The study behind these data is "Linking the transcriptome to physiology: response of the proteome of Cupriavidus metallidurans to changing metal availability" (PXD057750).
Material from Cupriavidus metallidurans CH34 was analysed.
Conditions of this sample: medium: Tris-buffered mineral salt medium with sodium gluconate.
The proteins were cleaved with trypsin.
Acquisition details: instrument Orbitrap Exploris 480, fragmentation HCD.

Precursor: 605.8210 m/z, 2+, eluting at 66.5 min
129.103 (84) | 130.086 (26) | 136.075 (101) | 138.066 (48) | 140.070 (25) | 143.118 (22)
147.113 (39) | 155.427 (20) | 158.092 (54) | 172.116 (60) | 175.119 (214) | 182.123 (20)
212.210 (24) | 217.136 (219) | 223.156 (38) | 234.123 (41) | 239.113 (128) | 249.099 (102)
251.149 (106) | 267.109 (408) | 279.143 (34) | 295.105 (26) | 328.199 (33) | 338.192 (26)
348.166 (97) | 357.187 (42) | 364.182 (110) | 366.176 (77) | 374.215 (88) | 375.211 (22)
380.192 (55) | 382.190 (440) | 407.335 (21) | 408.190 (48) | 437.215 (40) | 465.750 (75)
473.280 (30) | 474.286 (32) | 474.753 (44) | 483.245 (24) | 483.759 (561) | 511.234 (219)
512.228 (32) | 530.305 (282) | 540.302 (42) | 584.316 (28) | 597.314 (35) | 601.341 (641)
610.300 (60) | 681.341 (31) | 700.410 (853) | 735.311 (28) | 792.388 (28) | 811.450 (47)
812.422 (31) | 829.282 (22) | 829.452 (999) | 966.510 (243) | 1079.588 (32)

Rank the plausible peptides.
  MLHEVAGVGAAR: 0.99

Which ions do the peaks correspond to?
829.452: y(9) | 700.410: y(8) | 601.341: y(7) | 483.759: y(10)++ | 382.190: b(3) | 267.109: internal-HE | 530.305: y(6) | 966.510: y(10) | 511.234: b(4) | 217.136: a(2) | 175.119: y(1) | 239.113: internal-HE-CO | 364.182: b(3)-H2O | 251.149: internal-LH | 249.099: internal-HE-H2O | 348.166: internal-HEV-H2O | 374.215: y(4) | 366.176: internal-HEV | 610.300: b(5) | 380.192: internal-LHE | 158.092: y(1)-NH3 | 474.753: y(10)-H2O++ | 357.187: y(4)-NH3 | 540.302: y(11)++ | 437.215: internal-HEVA | 223.156: internal-LH-CO | 1079.588: y(11) | 681.341: b(6) | 812.422: y(9)-NH3 | 473.280: y(5) | 584.316: y(7)-NH3 | 483.245: b(10)++

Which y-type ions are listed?
y1, y4, y5, y6, y7, y8, y9, y10 and y11.

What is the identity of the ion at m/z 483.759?
Ion: y(10)++. m/z: 483.759. Corresponds to the last 10 residues (HEVAGVGAAR), charge 2+.

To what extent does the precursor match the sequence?
By calculation the m/z is 605.8217, which means an error of -1.1 ppm.